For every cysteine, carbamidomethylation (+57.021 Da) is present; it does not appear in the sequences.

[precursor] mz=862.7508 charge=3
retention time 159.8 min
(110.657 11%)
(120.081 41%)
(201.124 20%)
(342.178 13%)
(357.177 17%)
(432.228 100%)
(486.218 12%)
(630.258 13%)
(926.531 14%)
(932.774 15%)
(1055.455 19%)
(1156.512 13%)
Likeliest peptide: DIQEMLVQNVFLTGGNTMYPGMK
Assignment confidence: 0.60
Observed mass: 2585.231 Da
Fragment annotation: 120.081: immonium F, 201.124: a2+, 342.178: internal-VQN, 357.177: b3+, 432.228: y4+, 486.218: b4+, 1055.455: y10+, 1156.512: y11+

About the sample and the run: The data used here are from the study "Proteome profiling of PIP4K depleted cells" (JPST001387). Sampled organism(s): Homo sapiens. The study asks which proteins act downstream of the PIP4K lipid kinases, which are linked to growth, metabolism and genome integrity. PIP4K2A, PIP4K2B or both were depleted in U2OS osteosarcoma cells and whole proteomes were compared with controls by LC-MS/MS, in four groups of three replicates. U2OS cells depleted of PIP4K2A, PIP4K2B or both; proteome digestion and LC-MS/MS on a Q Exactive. Recorded for this sample: strain: U2OS; material: cells. The protease used was trypsin. For these measurements the instrument was Q Exactive.